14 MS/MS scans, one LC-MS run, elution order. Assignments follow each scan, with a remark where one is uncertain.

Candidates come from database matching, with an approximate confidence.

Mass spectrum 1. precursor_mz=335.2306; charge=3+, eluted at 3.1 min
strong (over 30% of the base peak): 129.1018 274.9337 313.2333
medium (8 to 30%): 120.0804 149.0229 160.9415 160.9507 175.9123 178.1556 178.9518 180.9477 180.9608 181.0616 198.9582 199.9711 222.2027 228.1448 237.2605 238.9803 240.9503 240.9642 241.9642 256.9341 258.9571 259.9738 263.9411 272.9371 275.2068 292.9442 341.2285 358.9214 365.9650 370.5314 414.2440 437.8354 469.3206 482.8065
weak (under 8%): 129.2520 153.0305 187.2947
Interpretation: no confident match

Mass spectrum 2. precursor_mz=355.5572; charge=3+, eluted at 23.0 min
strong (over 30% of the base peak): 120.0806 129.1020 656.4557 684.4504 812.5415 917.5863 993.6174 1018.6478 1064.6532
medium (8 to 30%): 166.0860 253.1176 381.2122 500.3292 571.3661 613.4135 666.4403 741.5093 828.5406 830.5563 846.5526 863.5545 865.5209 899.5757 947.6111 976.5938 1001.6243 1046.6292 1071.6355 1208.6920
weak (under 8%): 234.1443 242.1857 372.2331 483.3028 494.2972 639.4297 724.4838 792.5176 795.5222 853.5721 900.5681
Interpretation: AKRSKIKSF (strong)
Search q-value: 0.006
Protein match: Large ribosomal subunit protein eL27 (RPL27, P61356)
Explained peaks: 120.0806: Imm-F | 166.0860: y1 | 242.1857: internal-KI | 253.1176: y2 | 372.2331: internal-KRS | 381.2122: y3 | 494.2972: y4 | 500.3292: internal-KRSK | 571.3661: b5 | 656.4557: a6 | 666.4403: b6-H2O | 684.4504: b6 | 795.5222: b7-NH3 | 812.5415: b7 | 865.5209: y7 | 899.5757: b8 | 976.5938: y8-NH3 | 993.6174: y8 | 1064.6532: parent

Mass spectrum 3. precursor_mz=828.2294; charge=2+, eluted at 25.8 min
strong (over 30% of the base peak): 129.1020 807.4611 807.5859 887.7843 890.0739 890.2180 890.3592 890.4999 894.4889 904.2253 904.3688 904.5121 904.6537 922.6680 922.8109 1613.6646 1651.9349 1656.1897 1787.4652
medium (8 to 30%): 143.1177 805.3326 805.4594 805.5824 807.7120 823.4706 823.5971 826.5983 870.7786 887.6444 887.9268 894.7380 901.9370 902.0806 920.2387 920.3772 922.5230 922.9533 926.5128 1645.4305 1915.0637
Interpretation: unassigned

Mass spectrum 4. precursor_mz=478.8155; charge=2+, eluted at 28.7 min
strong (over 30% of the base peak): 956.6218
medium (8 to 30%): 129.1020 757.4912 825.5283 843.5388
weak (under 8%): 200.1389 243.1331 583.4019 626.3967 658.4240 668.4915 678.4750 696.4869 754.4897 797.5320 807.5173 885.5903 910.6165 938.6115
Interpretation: AKVRKLEL (very strong)
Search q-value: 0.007
Protein match: Nucleoprotein TPR (TPR, A0AAA9T4R9)
Explained peaks: 200.1389: b2 | 243.1331: y2-H2O | 583.4019: b5 | 658.4240: y5 | 668.4915: a6 | 678.4750: b6-H2O | 696.4869: b6 | 757.4912: y6 | 797.5320: a7 | 807.5173: b7-H2O | 825.5283: b7 | 885.5903: y7 | 956.6218: parent

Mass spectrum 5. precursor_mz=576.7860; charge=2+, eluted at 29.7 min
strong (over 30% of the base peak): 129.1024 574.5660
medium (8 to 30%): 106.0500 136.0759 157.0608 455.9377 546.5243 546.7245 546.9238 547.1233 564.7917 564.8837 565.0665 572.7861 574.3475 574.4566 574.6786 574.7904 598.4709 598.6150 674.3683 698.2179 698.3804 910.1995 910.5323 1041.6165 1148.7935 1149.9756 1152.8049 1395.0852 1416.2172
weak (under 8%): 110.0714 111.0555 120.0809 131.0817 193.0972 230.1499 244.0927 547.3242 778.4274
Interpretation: unassigned

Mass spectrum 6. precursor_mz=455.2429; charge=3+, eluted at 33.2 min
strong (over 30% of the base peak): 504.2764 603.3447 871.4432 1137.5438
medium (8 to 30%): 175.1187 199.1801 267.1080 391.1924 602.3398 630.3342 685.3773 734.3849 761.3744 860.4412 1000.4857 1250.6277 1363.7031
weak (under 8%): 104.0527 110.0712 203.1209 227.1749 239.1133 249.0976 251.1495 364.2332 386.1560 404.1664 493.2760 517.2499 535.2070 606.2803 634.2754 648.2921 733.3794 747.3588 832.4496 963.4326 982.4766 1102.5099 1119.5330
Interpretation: LIHEHMVITDR (very strong)
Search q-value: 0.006
Protein match: Integral membrane protein 2B (ITM2B, Q3T0P7)
Explained peaks: 104.0527: Imm-M | 110.0712: Imm-H | 175.1187: y1 | 199.1801: a2 | 227.1749: b2 | 239.1133: internal-HE-CO | 249.0976: internal-HE-H2O | 251.1495: internal-IH | 267.1080: internal-HE | 364.2332: b3 | 386.1560: internal-HEH-H2O | 391.1924: y3 | 404.1664: internal-HEH | 493.2760: b4 | 504.2764: y4 | 517.2499: internal-IHEH | 535.2070: internal-HEHM | 602.3398: a5 | 603.3447: y5 | 630.3342: b5 | 733.3794: a6 | 734.3849: y6 | 761.3744: b6 | 832.4496: a7 | 860.4412: b7 | 871.4432: y7 | 982.4766: y8-H2O | 1000.4857: y8 | 1119.5330: y9-H2O | 1137.5438: y9 | 1250.6277: y10 | 1363.7031: parent

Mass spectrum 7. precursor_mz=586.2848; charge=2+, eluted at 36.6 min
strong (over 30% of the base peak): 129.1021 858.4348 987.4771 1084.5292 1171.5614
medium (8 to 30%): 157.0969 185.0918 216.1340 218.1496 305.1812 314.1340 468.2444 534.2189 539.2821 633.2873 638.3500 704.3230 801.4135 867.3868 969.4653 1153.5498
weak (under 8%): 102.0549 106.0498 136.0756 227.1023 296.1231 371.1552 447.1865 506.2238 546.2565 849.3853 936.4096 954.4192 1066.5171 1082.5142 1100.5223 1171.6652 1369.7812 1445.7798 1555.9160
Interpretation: SPEGYVAYSKA (very strong)
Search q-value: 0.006
Protein match: Transferrin receptor protein 1 (TFRC, A0AAA9U1C1)
Explained peaks: 102.0549: Imm-E | 136.0756: Imm-Y | 157.0969: a2 | 185.0918: b2 | 216.1340: internal-SK | 218.1496: y2 | 227.1023: internal-PE | 296.1231: b3-H2O | 305.1812: y3 | 314.1340: b3 | 371.1552: b4 | 447.1865: internal-PEGY | 468.2444: y4 | 506.2238: a5 | 534.2189: b5 | 539.2821: y5 | 546.2565: internal-PEGYV | 633.2873: b6 | 638.3500: y6 | 704.3230: b7 | 801.4135: y7 | 858.4348: y8 | 867.3868: b8 | 936.4096: b9-H2O | 954.4192: b9 | 969.4653: y9-H2O | 987.4771: y9 | 1066.5171: y10-H2O | 1082.5142: b10 | 1084.5292: y10 | 1171.5614: parent

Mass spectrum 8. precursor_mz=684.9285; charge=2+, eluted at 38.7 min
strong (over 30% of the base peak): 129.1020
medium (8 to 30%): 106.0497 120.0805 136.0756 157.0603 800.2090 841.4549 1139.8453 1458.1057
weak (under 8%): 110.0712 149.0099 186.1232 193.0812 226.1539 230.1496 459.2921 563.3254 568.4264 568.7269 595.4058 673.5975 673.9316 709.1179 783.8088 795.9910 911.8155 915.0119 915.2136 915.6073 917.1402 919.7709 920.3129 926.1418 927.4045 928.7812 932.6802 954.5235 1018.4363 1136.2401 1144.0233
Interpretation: unknown

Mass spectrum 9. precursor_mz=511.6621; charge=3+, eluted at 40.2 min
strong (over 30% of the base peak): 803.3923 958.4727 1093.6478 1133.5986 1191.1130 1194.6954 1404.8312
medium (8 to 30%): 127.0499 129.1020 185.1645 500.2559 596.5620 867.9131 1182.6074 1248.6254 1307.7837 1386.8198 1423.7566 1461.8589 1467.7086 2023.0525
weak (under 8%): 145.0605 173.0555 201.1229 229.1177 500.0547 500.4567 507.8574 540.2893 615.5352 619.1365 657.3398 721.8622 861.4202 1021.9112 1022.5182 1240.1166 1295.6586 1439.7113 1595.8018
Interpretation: unassigned

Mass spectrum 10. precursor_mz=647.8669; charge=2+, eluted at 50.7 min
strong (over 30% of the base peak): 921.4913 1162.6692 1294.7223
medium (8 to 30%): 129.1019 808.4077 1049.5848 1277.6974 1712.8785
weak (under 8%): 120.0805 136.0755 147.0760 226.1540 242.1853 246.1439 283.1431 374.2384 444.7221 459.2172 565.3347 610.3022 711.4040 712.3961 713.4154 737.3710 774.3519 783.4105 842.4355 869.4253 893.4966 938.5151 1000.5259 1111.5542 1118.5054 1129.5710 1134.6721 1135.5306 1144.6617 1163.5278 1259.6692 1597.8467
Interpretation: GRFASFAAIKIN (strong)
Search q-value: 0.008
Protein match: FAT atypical cadherin 1 (FAT1, A0A3Q1M5W5)
Explained peaks: 120.0805: Imm-F | 246.1439: y2 | 374.2384: y3 | 737.3710: b7 | 808.4077: b8 | 893.4966: a9 | 921.4913: b9 | 1049.5848: b10 | 1134.6721: a11 | 1144.6617: b11-H2O | 1162.6692: b11 | 1294.7223: parent

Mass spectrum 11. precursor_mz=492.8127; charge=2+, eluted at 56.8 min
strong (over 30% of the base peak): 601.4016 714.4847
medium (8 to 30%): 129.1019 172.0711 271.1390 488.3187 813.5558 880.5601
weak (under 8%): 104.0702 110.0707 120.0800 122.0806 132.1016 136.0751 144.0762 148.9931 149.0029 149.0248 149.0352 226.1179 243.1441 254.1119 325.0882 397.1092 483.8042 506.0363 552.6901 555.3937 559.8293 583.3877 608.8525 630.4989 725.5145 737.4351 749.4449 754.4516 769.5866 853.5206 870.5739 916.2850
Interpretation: NGVLLRTVL (very strong)
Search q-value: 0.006
Protein match: Splicing factor 3B subunit 3 (SF3B3, A0JN52)
Explained peaks: 132.1016: y1 | 144.0762: a2 | 172.0711: b2 | 243.1441: a3 | 254.1119: b3-NH3 | 271.1390: b3 | 483.8042: parent-H2O^2 | 488.3187: y4 | 583.3877: y5-H2O | 601.4016: y5 | 714.4847: y6 | 737.4351: b7-NH3 | 754.4516: b7 | 813.5558: y7 | 853.5206: b8 | 870.5739: y8

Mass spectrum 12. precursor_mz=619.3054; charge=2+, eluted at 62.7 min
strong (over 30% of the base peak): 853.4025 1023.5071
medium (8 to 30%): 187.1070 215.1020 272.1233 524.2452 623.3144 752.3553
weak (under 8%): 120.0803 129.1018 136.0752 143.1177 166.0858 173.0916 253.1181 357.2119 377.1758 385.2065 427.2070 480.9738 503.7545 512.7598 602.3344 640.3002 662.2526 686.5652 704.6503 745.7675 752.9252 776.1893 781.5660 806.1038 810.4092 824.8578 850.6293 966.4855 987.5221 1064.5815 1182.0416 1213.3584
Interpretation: DVGITEVFSDR (very strong)
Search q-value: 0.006
Protein match: Alpha-1-antiproteinase (SERPINA1, P34955)
Explained peaks: 120.0803: Imm-F | 187.1070: a2 | 215.1020: b2 | 272.1233: b3 | 357.2119: a4 | 377.1758: y3 | 385.2065: b4 | 427.2070: y7^2 | 524.2452: y4 | 623.3144: y5 | 752.3553: y6 | 853.4025: y7 | 966.4855: y8 | 1023.5071: y9

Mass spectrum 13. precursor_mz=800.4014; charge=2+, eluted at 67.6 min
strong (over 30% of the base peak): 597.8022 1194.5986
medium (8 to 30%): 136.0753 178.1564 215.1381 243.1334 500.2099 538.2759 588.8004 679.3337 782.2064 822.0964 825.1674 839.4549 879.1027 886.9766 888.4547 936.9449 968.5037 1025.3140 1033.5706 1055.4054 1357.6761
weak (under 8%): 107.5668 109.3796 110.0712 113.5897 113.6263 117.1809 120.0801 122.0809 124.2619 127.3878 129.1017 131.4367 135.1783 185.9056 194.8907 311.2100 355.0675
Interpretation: ELYPEELLIDHQT (strong)
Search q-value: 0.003
Protein match: TRAF-type zinc finger domain-containing protein 1 (TRAFD1, Q58D05)
Explained peaks: 110.0712: Imm-H | 136.0753: Imm-Y | 215.1381: a2 | 243.1334: b2 | 500.2099: y4 | 588.8004: y10-H2O^2 | 597.8022: y10^2 | 679.3337: y11^2 | 839.4549: y7 | 968.5037: y8 | 1194.5986: y10

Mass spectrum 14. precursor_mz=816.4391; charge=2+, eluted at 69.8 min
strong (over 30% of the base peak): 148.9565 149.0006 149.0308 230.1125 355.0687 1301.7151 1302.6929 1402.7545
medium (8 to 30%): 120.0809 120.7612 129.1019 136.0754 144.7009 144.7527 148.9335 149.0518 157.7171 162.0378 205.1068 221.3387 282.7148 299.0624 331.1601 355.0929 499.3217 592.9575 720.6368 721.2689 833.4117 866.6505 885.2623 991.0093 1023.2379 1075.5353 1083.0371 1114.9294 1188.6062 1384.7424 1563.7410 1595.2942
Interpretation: (pyro)-QDKEVHIIELITPN (strong)
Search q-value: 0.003
Protein match: Transforming growth factor beta receptor type 3 (TGFBR3, A0A3Q1M0W4)
Explained peaks: 230.1125: y2 | 331.1601: y3 | 833.4117: b7 | 1075.5353: b9 | 1188.6062: b10 | 1301.7151: b11 | 1384.7424: b12-H2O | 1402.7545: b12

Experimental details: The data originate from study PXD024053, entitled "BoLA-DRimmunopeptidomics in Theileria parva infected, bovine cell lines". The sample was taken from Bos taurus. No protease digestion was performed before the peptides were measured.